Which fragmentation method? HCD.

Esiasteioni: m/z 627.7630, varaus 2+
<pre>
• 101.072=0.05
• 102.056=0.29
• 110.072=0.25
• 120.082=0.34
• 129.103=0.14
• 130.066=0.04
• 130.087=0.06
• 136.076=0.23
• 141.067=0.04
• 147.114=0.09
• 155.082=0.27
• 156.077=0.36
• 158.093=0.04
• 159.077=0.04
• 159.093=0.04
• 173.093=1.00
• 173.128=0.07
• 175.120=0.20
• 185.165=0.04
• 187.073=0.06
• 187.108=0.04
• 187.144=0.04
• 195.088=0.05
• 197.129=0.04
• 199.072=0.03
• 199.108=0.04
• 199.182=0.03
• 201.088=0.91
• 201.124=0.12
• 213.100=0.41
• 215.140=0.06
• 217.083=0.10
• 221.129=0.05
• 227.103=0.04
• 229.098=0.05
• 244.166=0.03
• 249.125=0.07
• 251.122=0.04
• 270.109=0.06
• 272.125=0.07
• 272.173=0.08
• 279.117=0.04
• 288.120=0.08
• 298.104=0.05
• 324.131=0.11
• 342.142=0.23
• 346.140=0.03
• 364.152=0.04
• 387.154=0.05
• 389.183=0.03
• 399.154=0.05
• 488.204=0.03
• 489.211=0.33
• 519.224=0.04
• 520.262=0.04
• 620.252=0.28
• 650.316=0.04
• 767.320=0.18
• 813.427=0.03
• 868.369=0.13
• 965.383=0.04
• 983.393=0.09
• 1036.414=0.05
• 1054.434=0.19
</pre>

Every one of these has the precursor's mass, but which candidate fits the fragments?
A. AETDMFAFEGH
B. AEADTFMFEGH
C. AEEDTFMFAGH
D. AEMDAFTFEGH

Option B. b and y ions matched to peaks: 6 for A, 13 for B, 4 for C and 6 for D.

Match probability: 0.99
Annotated peaks:
mz,ion
173.09,a2
201.09,b2
213.10,y2
156.08,y1
120.08,imm. F
489.21,y4
102.06,imm. E
620.25,y5
110.07,imm. H
342.14,y3
1054.43,y9
767.32,y6
868.37,y7
324.13,y3-H2O
217.08,internal-DT
983.39,y8
288.12,internal-ADT
249.13,internal-TF
272.13,b3
270.11,internal-ADT-H2O
187.07,internal-AD
221.13,internal-TF-CO
195.09,y2-H2O
1036.41,y9-H2O
387.15,b4
251.12,internal-FM-CO
965.38,y8-H2O
364.15,internal-DTF
279.12,internal-FM
159.08,internal-AD-CO
199.07,internal-DT-H2O
346.14,internal-DTF-H2O
488.20,b5